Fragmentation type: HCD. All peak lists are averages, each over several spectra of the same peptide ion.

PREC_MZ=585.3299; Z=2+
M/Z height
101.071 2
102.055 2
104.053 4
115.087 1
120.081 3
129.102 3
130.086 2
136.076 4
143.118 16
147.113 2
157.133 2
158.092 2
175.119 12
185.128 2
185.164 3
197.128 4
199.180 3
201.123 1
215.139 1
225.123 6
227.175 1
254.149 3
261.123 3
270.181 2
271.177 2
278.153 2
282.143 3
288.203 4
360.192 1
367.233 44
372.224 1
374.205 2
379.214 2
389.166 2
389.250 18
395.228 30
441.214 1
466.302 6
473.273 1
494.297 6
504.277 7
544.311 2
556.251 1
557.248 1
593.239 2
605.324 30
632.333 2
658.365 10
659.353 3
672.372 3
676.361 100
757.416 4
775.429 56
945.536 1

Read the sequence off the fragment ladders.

In neutral form, the 2+ precursor at m/z 585.3299 has a mass of 1168.645 Da.

The y ions, taken from the C-terminus, build up from water plus a proton (19.018):
y1 175.119: +156.101 = R
y2 288.203: +113.084 = L/I
y3 389.250: +101.047 = T
y4 504.277: +115.027 = D
y5 605.324: +101.047 = T
y6 676.361: +71.037 = A
y7 775.429: +99.068 = V
y9 945.536: +170.107 = a gap that could be A + V, or G + L/I
What is left from the last y ion to MH+: 224.12 = unidentified residues

b fragments, read from the N-terminus, starting with one proton (1.007):
b 225.123: +224.116 = unidentified residues
b 282.143: +57.020 = G
b 395.228: +113.085 = L/I
b 494.297: +99.069 = V

Partial sequence: {224.116}GLVATDTLR. L = Leu or Ile.

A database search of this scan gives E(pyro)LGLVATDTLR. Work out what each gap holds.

The gap of 224.116 is E(pyro)L, calculated 224.116.
The whole peptide comes to 1168.645 Da, against 1168.645 measured.

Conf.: 0.99
Fragment matches: 158.092 -> y1-NH3 | 175.119 -> y1 | 197.128 -> a2 | 215.139 -> int. TL | 225.123 -> b2 | 254.149 -> a3 | 270.181 -> int. GLV | 271.177 -> y2-NH3 | 282.143 -> b3 | 288.203 -> y2 | 367.233 -> a4 | 372.224 -> y3-NH3 | 379.214 -> y7-H2O++ | 389.166 -> int. ATDT | 389.250 -> y3 | 395.228 -> b4 | 466.302 -> a5 | 473.273 -> y9++ | 494.297 -> b5 | 504.277 -> y4 | 605.324 -> y5 | 676.361 -> y6 | 757.416 -> y7-H2O | 775.429 -> y7 | 945.536 -> y9